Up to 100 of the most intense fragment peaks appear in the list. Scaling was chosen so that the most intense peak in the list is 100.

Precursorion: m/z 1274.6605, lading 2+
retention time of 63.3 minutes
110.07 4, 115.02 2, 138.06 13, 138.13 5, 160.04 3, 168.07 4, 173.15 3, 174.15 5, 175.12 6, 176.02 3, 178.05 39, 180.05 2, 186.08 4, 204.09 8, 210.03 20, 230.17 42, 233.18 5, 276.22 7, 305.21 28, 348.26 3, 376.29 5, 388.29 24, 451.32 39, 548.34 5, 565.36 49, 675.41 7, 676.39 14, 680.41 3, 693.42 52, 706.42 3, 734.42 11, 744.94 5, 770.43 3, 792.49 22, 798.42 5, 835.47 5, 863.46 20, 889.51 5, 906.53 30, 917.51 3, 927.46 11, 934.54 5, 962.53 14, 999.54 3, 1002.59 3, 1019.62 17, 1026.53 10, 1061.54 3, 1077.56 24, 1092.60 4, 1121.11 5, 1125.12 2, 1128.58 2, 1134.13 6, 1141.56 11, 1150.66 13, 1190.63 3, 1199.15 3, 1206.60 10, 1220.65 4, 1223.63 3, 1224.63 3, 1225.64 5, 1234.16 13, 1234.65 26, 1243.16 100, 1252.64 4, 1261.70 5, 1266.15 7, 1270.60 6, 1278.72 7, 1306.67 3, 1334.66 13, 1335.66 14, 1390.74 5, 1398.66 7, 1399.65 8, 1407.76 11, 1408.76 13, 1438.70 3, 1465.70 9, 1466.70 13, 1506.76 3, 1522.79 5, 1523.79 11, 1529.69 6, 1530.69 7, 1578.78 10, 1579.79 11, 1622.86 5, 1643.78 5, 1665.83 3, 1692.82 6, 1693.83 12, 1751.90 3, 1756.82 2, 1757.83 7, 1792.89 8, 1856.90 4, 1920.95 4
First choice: MSM(ox)K(tmtpro)EVDEQMLNVQNK(tmtpro)
Reliability: medium
Close rivals: M(ox)SMK(tmtpro)EVDEQMLNVQNK(tmtpro) (very low)
The fragments leave the site open.
Precursor neutral mass: 2547.306 Da
Explained peaks (top candidate):
693.42: y3
565.36: y2
451.32: y1
906.53: y5
305.21: tag ion
1077.56: b7-CH4SO
792.49: y4
863.46: b5-CH4SO
1019.62: y6
962.53: b6-CH4SO
676.39: y3-NH3
1335.66: b9-CH4SO M+1
1408.76: y9 M+1
1466.70: b10-CH4SO M+1
1150.66: y7
1334.66: b9-CH4SO
1693.83: b12-CH4SO M+1
927.46: b5
734.42: b4-CH4SO
1141.56: b7
1579.79: b11-CH4SO M+1
1407.76: y9
1206.60: b8-CH4SO
1578.78: b11-CH4SO
1026.53: b6
1465.70: b10-CH4SO
1399.65: b9 M+1
1398.66: b9
1278.72: y8
675.41: y3-H2O
1530.69: b10 M+1
1266.15: precursor-NH3++
1529.69: b10
1692.82: b12-CH4SO
1270.60: b8
1390.74: y9-NH3
1522.79: y10
798.42: b4
889.51: y5-NH3
548.34: y2-NH3
1261.70: y8-NH3
1002.59: y6-NH3
770.43: a4
1756.82: b12

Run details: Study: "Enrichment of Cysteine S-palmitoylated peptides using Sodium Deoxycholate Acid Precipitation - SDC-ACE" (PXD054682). Species listed for the study: Acyrthosiphon pisum and Mus musculus. Experimental condition: material: tissue membrane protein fraction (pooled TMT mix of six tissues); tmt channels: kidney, heart, brain, liver, brown adipose tissue, white adipose tissue (2 replicates each), tissue mixture; extract: SDC-ACE enriched de-palmitoylated peptides; method: TMTpro labelling, high pH RP fractionation, Orbitrap Exploris 480, HCD; fraction: high pH fraction 04. Enzyme: trypsin. Fragmentation used: HCD.